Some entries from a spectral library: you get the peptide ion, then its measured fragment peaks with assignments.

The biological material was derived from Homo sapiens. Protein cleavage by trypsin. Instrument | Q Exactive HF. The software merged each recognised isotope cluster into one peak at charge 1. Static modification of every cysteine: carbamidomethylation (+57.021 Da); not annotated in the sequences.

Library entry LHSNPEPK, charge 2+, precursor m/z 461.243
Mz=101.108 | intensity=3 | annotation=K immonium
Mz=109.391 | intensity=1
Mz=110.072 | intensity=21 | annotation=H immonium
Mz=117.560 | intensity=2
Mz=123.235 | intensity=1
Mz=126.109 | intensity=1
Mz=129.102 | intensity=24 | annotation=y1-H2O
Mz=130.086 | intensity=5 | annotation=y1-NH3
Mz=131.081 | intensity=2
Mz=139.514 | intensity=1
Mz=141.327 | intensity=1
Mz=147.113 | intensity=13 | annotation=y1
Mz=150.233 | intensity=1
Mz=166.061 | intensity=24
Mz=171.720 | intensity=1
Mz=175.119 | intensity=3
Mz=178.134 | intensity=8
Mz=183.077 | intensity=1
Mz=194.680 | intensity=1
Mz=199.108 | intensity=3 | annotation=internal PE-CO
Mz=202.082 | intensity=4 | annotation=internal SN
Mz=209.128 | intensity=2
Mz=214.115 | intensity=1
Mz=214.124 | intensity=3
Mz=214.133 | intensity=13
Mz=214.140 | intensity=7
Mz=214.146 | intensity=6
Mz=214.151 | intensity=2
Mz=222.594 | intensity=1
Mz=223.155 | intensity=15 | annotation=a2
Mz=225.098 | intensity=5 | annotation=internal HS
Mz=226.155 | intensity=18 | annotation=y2-H2O
Mz=227.102 | intensity=11 | annotation=internal PE
Mz=227.139 | intensity=3 | annotation=y2-NH3
Mz=234.123 | intensity=25
Mz=244.165 | intensity=100 | annotation=y2
Mz=251.150 | intensity=62 | annotation=b2
Mz=275.142 | intensity=1 | annotation=b5++
Mz=288.218 | intensity=1
Mz=299.134 | intensity=3 | annotation=internal SNP
Mz=299.847 | intensity=1
Mz=320.171 | intensity=3 | annotation=b3-H2O
Mz=321.480 | intensity=1
Mz=331.150 | intensity=2 | annotation=b6-NH3++
Mz=338.182 | intensity=7 | annotation=b3
Mz=339.141 | intensity=3 | annotation=internal HSN
Mz=349.125 | intensity=2
Mz=349.448 | intensity=1
Mz=370.461 | intensity=1
Mz=400.183 | intensity=1
Mz=411.150 | intensity=3
Mz=416.204 | intensity=1
Mz=428.177 | intensity=5 | annotation=internal SNPE
Mz=430.768 | intensity=1
Mz=434.214 | intensity=6 | annotation=b4-H2O
Mz=442.879 | intensity=1
Mz=452.225 | intensity=5 | annotation=b4
Mz=452.239 | intensity=3 | annotation=parent-H2O++
Mz=470.261 | intensity=13 | annotation=y4
Mz=547.225 | intensity=5
Mz=565.237 | intensity=13
Mz=576.205 | intensity=1
Mz=584.303 | intensity=5 | annotation=y5
Mz=590.405 | intensity=1
Mz=643.283 | intensity=2
Mz=650.326 | intensity=7 | annotation=a6
Mz=660.310 | intensity=6 | annotation=b6-H2O
Mz=661.293 | intensity=3 | annotation=b6-NH3
Mz=671.336 | intensity=63 | annotation=y6
Mz=671.368 | intensity=1
Mz=678.320 | intensity=14 | annotation=b6
Mz=706.828 | intensity=1
Mz=715.318 | intensity=1
Mz=727.158 | intensity=1
Mz=746.154 | intensity=1
Mz=758.429 | intensity=4
Mz=790.382 | intensity=21 | annotation=y7-H2O
Mz=808.393 | intensity=81 | annotation=y7
Mz=886.440 | intensity=4
Mz=893.505 | intensity=1
Mz=921.478 | intensity=21 | annotation=parent
Mz=936.560 | intensity=2
Mz=957.552 | intensity=1
Reliability: confident

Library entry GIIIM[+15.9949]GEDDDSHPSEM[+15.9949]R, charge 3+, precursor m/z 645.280
Mz=110.072 | intensity=11 | annotation=H immonium
Mz=120.081 | intensity=2
Mz=129.102 | intensity=2
Mz=136.076 | intensity=5
Mz=143.118 | intensity=47 | annotation=a2
Mz=169.133 | intensity=3
Mz=171.113 | intensity=36 | annotation=b2
Mz=173.128 | intensity=2
Mz=175.119 | intensity=9 | annotation=y1
Mz=180.102 | intensity=24
Mz=183.149 | intensity=2
Mz=187.071 | intensity=2 | annotation=internal GE
Mz=197.128 | intensity=5
Mz=199.180 | intensity=34 | annotation=internal II-CO
Mz=201.123 | intensity=2
Mz=205.064 | intensity=7 | annotation=internal M[+15.9949]G
Mz=211.108 | intensity=2
Mz=214.925 | intensity=7
Mz=215.139 | intensity=2
Mz=225.098 | intensity=6 | annotation=internal SH
Mz=227.175 | intensity=15 | annotation=internal II
Mz=239.175 | intensity=8
Mz=244.100 | intensity=3
Mz=258.156 | intensity=9 | annotation=y2-CH4SO
Mz=261.126 | intensity=10 | annotation=internal IM[+15.9949]
Mz=284.197 | intensity=56 | annotation=b3
Mz=288.119 | intensity=2
Mz=289.121 | intensity=2
Mz=290.153 | intensity=2
Mz=318.148 | intensity=10 | annotation=y5++
Mz=322.154 | intensity=14 | annotation=y2
Mz=334.106 | intensity=4 | annotation=internal M[+15.9949]GE
Mz=369.285 | intensity=2 | annotation=a4
Mz=374.210 | intensity=6 | annotation=internal IIM[+15.9949]
Mz=385.135 | intensity=2
Mz=386.673 | intensity=3 | annotation=y6++
Mz=397.281 | intensity=7 | annotation=b4
Mz=403.237 | intensity=3
Mz=413.925 | intensity=3
Mz=431.232 | intensity=9 | annotation=internal IIM[+15.9949]G
Mz=449.134 | intensity=3 | annotation=internal M[+15.9949]GED
Mz=474.231 | intensity=2 | annotation=y4-CH4SO
Mz=480.319 | intensity=2 | annotation=b5-CH4SO
Mz=514.216 | intensity=3
Mz=532.153 | intensity=3
Mz=538.229 | intensity=4 | annotation=y4
Mz=550.883 | intensity=10 | annotation=y14+++
Mz=562.219 | intensity=2
Mz=564.160 | intensity=4
Mz=567.246 | intensity=2
Mz=571.283 | intensity=57 | annotation=y5-CH4SO
Mz=581.340 | intensity=2
Mz=635.282 | intensity=99 | annotation=y5
Mz=654.758 | intensity=2
Mz=677.244 | intensity=2
Mz=679.189 | intensity=3
Mz=708.343 | intensity=6 | annotation=y6-CH4SO
Mz=728.242 | intensity=3
Mz=738.232 | intensity=3
Mz=756.244 | intensity=11
Mz=772.340 | intensity=8 | annotation=y6
Mz=795.372 | intensity=12 | annotation=y7-CH4SO
Mz=811.283 | intensity=2
Mz=817.407 | intensity=2
Mz=839.281 | intensity=6
Mz=841.359 | intensity=2 | annotation=y7-H2O
Mz=859.372 | intensity=23 | annotation=y7
Mz=875.282 | intensity=5
Mz=885.268 | intensity=5
Mz=903.277 | intensity=11
Mz=910.401 | intensity=3 | annotation=y8-CH4SO
Mz=952.365 | intensity=3
Mz=974.400 | intensity=9 | annotation=y8
Mz=998.350 | intensity=3
Mz=1016.362 | intensity=5
Mz=1025.425 | intensity=13 | annotation=y9-CH4SO
Mz=1089.426 | intensity=13 | annotation=y9
Mz=1140.454 | intensity=8 | annotation=y10-CH4SO
Mz=1204.453 | intensity=20 | annotation=y10
Mz=1216.403 | intensity=2
Mz=1251.488 | intensity=2
Mz=1269.501 | intensity=3 | annotation=y11-CH4SO
Mz=1315.484 | intensity=3 | annotation=y11-H2O
Mz=1326.519 | intensity=46 | annotation=y12-CH4SO
Mz=1333.496 | intensity=7 | annotation=y11
Mz=1372.506 | intensity=7 | annotation=y12-H2O
Mz=1390.517 | intensity=100 | annotation=y12
Mz=1409.556 | intensity=21
Mz=1445.525 | intensity=10
Mz=1455.543 | intensity=10
Mz=1473.554 | intensity=97 | annotation=y13-CH4SO
Mz=1519.541 | intensity=10 | annotation=y13-H2O
Mz=1522.640 | intensity=10
Mz=1537.552 | intensity=96 | annotation=y13
Mz=1568.627 | intensity=5
Mz=1586.638 | intensity=48 | annotation=y14-CH4SO
Mz=1634.628 | intensity=2
Mz=1650.636 | intensity=32 | annotation=y14
Mz=1699.721 | intensity=8 | annotation=y15-CH4SO
Mz=1763.719 | intensity=8 | annotation=y15
Reliability: confident

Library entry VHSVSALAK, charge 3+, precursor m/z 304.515
Mz=100.076 | intensity=4
Mz=101.060 | intensity=3
Mz=101.071 | intensity=2
Mz=102.055 | intensity=2
Mz=109.065 | intensity=3
Mz=110.072 | intensity=17 | annotation=H immonium
Mz=111.081 | intensity=2
Mz=113.060 | intensity=2
Mz=113.071 | intensity=2
Mz=115.076 | intensity=4
Mz=116.071 | intensity=17
Mz=118.086 | intensity=3
Mz=120.081 | intensity=9
Mz=123.081 | intensity=4
Mz=129.102 | intensity=46 | annotation=y1-H2O
Mz=130.086 | intensity=26 | annotation=y1-NH3
Mz=130.159 | intensity=100
Mz=131.082 | intensity=8
Mz=136.076 | intensity=9
Mz=139.075 | intensity=2
Mz=143.081 | intensity=8
Mz=143.107 | intensity=2
Mz=143.118 | intensity=2
Mz=147.113 | intensity=47 | annotation=y1
Mz=153.037 | intensity=6
Mz=157.134 | intensity=12
Mz=159.076 | intensity=5
Mz=159.113 | intensity=11
Mz=161.092 | intensity=9
Mz=162.597 | intensity=2
Mz=166.061 | intensity=6
Mz=166.121 | intensity=8 | annotation=y3++
Mz=169.086 | intensity=2
Mz=170.973 | intensity=1
Mz=174.112 | intensity=5
Mz=175.119 | intensity=14
Mz=185.128 | intensity=13
Mz=187.108 | intensity=10
Mz=187.144 | intensity=6
Mz=187.976 | intensity=3
Mz=189.087 | intensity=6
Mz=189.118 | intensity=7
Mz=191.129 | intensity=2
Mz=198.124 | intensity=25
Mz=200.139 | intensity=11 | annotation=y2-H2O
Mz=201.123 | intensity=5 | annotation=y2-NH3
Mz=205.118 | intensity=8
Mz=205.987 | intensity=2
Mz=208.883 | intensity=2
Mz=209.140 | intensity=2 | annotation=a2
Mz=210.124 | intensity=10
Mz=211.079 | intensity=3
Mz=211.132 | intensity=2
Mz=214.728 | intensity=9
Mz=215.139 | intensity=2
Mz=217.036 | intensity=2
Mz=217.987 | intensity=2
Mz=218.150 | intensity=52 | annotation=y2
Mz=219.129 | intensity=7
Mz=220.023 | intensity=2
Mz=220.108 | intensity=5
Mz=222.034 | intensity=1
Mz=224.114 | intensity=2
Mz=225.098 | intensity=6
Mz=226.029 | intensity=12
Mz=226.893 | intensity=4
Mz=227.971 | intensity=2
Mz=228.008 | intensity=2
Mz=230.139 | intensity=4
Mz=232.634 | intensity=6
Mz=237.134 | intensity=36 | annotation=b2
Mz=240.134 | intensity=3
Mz=241.639 | intensity=3
Mz=245.982 | intensity=2
Mz=280.868 | intensity=6
Mz=288.203 | intensity=7
Mz=296.171 | intensity=9 | annotation=a3
Mz=306.156 | intensity=16 | annotation=b3-H2O
Mz=322.187 | intensity=5
Mz=324.167 | intensity=20 | annotation=b3
Mz=331.234 | intensity=34 | annotation=y3
Mz=393.187 | intensity=3
Mz=402.271 | intensity=20 | annotation=y4
Mz=405.224 | intensity=15 | annotation=b4-H2O
Mz=411.198 | intensity=2 | annotation=internal HSVS
Mz=419.240 | intensity=27
Mz=423.235 | intensity=6 | annotation=b4
Mz=464.226 | intensity=3
Mz=474.245 | intensity=4
Mz=482.235 | intensity=2
Mz=489.303 | intensity=7 | annotation=y5
Mz=492.184 | intensity=7
Mz=492.256 | intensity=17 | annotation=b5-H2O
Mz=510.267 | intensity=5 | annotation=b5
Mz=535.298 | intensity=7
Mz=545.283 | intensity=2
Mz=563.294 | intensity=5 | annotation=b6-H2O
Mz=581.304 | intensity=6 | annotation=b6
Mz=610.318 | intensity=2
Mz=696.355 | intensity=2
Reliability: confident

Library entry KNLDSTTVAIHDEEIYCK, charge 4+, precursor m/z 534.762
Mz=102.055 | intensity=4 | annotation=E immonium
Mz=110.072 | intensity=29 | annotation=H immonium
Mz=120.081 | intensity=16
Mz=129.102 | intensity=37 | annotation=y1-H2O
Mz=130.086 | intensity=13 | annotation=y1-NH3
Mz=131.082 | intensity=6
Mz=131.118 | intensity=8
Mz=133.043 | intensity=9 | annotation=C(cam) immonium
Mz=133.086 | intensity=9
Mz=136.076 | intensity=26 | annotation=Y immonium
Mz=143.082 | intensity=4
Mz=143.118 | intensity=5 | annotation=internal VA-CO
Mz=147.113 | intensity=21 | annotation=y1
Mz=157.134 | intensity=9
Mz=159.076 | intensity=3
Mz=169.086 | intensity=5
Mz=171.113 | intensity=7 | annotation=internal VA
Mz=171.149 | intensity=4
Mz=173.129 | intensity=22 | annotation=internal TV-CO
Mz=175.087 | intensity=6
Mz=175.119 | intensity=10
Mz=177.112 | intensity=4
Mz=181.097 | intensity=3
Mz=187.108 | intensity=23
Mz=200.139 | intensity=7 | annotation=internal NL-CO
Mz=201.123 | intensity=11 | annotation=internal TV
Mz=214.833 | intensity=6
Mz=215.103 | intensity=6
Mz=226.119 | intensity=5 | annotation=b2-NH3
Mz=228.134 | intensity=5 | annotation=internal NL
Mz=229.118 | intensity=3 | annotation=internal LD
Mz=249.160 | intensity=3
Mz=253.093 | intensity=7 | annotation=internal HD
Mz=270.160 | intensity=8
Mz=272.160 | intensity=8 | annotation=internal TVA
Mz=274.122 | intensity=5
Mz=279.120 | intensity=7
Mz=288.171 | intensity=29
Mz=298.155 | intensity=5
Mz=307.144 | intensity=27 | annotation=y2
Mz=316.166 | intensity=4
Mz=322.187 | intensity=5 | annotation=internal AIH
Mz=324.101 | intensity=4 | annotation=internal YC
Mz=327.201 | intensity=5
Mz=356.229 | intensity=6 | annotation=b3
Mz=454.229 | intensity=5 | annotation=b4-NH3
Mz=470.207 | intensity=22 | annotation=y3
Mz=471.256 | intensity=12 | annotation=b4
Mz=493.259 | intensity=5
Mz=526.008 | intensity=3
Mz=537.279 | intensity=4
Mz=540.277 | intensity=9 | annotation=b5-H2O
Mz=558.289 | intensity=9 | annotation=b5
Mz=583.291 | intensity=10 | annotation=y4
Mz=595.320 | intensity=6
Mz=613.329 | intensity=5
Mz=623.315 | intensity=9
Mz=624.262 | intensity=6
Mz=636.310 | intensity=8
Mz=641.326 | intensity=15 | annotation=b6-H2O
Mz=659.336 | intensity=9 | annotation=b6
Mz=665.327 | intensity=4
Mz=688.363 | intensity=20
Mz=695.299 | intensity=7
Mz=696.367 | intensity=8
Mz=707.384 | intensity=4
Mz=712.333 | intensity=5 | annotation=y5
Mz=724.362 | intensity=13
Mz=734.356 | intensity=4
Mz=742.373 | intensity=22 | annotation=b7-H2O
Mz=752.361 | intensity=34
Mz=760.384 | intensity=9 | annotation=b7
Mz=785.451 | intensity=4
Mz=787.325 | intensity=5
Mz=794.368 | intensity=5
Mz=794.415 | intensity=29
Mz=796.409 | intensity=4
Mz=801.446 | intensity=6
Mz=808.383 | intensity=4
Mz=809.418 | intensity=5
Mz=841.376 | intensity=8 | annotation=y6
Mz=854.408 | intensity=15
Mz=907.453 | intensity=4
Mz=938.505 | intensity=10
Mz=956.402 | intensity=29 | annotation=y7
Mz=986.514 | intensity=8
Mz=1035.557 | intensity=10
Mz=1050.511 | intensity=37
Mz=1093.462 | intensity=100 | annotation=y8
Mz=1111.622 | intensity=5
Mz=1182.625 | intensity=5
Mz=1206.544 | intensity=25 | annotation=y9
Mz=1242.546 | intensity=5
Mz=1277.584 | intensity=59 | annotation=y10
Mz=1376.651 | intensity=35 | annotation=y11
Mz=1477.696 | intensity=15 | annotation=y12
Mz=1517.723 | intensity=4
Mz=1542.722 | intensity=4
Mz=2064.975 | intensity=5
Mz=2082.983 | intensity=8
Reliability: confident